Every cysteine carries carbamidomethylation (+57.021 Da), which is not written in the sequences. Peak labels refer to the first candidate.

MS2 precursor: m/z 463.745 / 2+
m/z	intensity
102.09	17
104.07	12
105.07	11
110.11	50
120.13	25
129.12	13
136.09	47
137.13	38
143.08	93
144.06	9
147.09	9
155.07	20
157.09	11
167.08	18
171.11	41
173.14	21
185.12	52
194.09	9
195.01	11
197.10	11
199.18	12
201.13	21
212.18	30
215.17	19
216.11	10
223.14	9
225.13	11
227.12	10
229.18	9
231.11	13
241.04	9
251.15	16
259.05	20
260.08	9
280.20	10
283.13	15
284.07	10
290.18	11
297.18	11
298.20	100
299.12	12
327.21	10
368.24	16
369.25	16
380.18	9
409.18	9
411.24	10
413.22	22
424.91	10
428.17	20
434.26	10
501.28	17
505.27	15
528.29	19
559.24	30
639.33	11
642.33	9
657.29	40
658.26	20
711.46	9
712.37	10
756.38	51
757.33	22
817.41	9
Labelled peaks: 143.08 (a2); 167.08 (y1-H2O); 171.11 (b2); 185.12 (y1); 280.20 (y2-H2O); 298.20 (y2); 413.22 (y3); 428.17 (y7^2); 528.29 (y4); 639.33 (y5-H2O); 657.29 (y5); 658.26 (y5+i); 756.38 (y6); 757.33 (y6+i)
Call: AVVEDDLR(+10) (0.99)
Modifications: a heavy SILAC label on R8
Molecular formula: C32[13C]6H65N7[15N]4O15
Monoisotopic mass: 925.4744 Da
Explained intensity: 41%
Protein: Arf-GAP with GTPase, ANK repeat and PH domain-containing protein 3 (AGAP3, Q96P47)
Taxon: Homo sapiens
Precursor neutral mass: 925.475 Da

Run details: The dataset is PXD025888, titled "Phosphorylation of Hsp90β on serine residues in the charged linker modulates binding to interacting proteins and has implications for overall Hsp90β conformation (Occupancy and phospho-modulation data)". Source species: Homo sapiens. Which instrument? Orbitrap Fusion. The fragment scans are low resolution (about ±0.5 m/z).